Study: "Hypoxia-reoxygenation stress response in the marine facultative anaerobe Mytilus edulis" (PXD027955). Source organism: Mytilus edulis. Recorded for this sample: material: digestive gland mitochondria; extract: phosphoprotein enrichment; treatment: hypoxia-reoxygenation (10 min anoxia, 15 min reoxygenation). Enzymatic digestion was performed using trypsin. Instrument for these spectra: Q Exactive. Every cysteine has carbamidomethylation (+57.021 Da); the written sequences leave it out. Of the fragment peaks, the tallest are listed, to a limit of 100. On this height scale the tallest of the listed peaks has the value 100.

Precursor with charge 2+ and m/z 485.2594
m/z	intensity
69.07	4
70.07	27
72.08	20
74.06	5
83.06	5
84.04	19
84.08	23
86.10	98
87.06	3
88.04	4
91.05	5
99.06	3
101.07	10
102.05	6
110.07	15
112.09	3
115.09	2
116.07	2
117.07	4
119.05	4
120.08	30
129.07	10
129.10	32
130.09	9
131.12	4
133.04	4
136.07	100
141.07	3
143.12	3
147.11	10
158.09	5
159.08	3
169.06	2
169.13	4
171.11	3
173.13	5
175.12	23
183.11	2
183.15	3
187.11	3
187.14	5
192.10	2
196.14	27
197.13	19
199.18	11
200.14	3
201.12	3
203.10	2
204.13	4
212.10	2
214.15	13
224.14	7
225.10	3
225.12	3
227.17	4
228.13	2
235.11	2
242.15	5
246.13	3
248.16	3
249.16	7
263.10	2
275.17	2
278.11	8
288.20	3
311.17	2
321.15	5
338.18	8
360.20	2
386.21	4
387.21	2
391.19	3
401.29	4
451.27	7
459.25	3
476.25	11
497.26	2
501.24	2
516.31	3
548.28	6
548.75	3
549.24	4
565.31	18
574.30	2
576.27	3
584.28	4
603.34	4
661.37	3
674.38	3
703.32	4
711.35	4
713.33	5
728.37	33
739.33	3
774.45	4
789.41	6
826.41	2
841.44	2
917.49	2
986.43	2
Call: QIYNLYR
Probability correct: 0.50
Lower-ranked matches: QLYNIYR, 0.50
Measured neutral mass: 968.504 Da
Interpreted peaks, assuming the first:
175.12 y1+
338.18 y2+
451.27 y3+
565.31 y4+
728.37 y5+
841.44 y6+
242.15 b2+
158.09 y1-NH3+
321.15 y2-NH3+
548.28 y4-NH3+
711.35 y5-NH3+
224.14 b2-H2O+
225.12 b2-NH3+
501.24 b4-H2O+
101.07 a1+
214.15 a2+
476.25 parent-H2O++
200.14 int NL-CO
228.13 int NL
278.11 int YN
391.19 int IYN
84.04 imm. Q-NH3
86.10 imm. L/I
87.06 imm. N
112.09 imm. R-NH3
136.07 imm. Y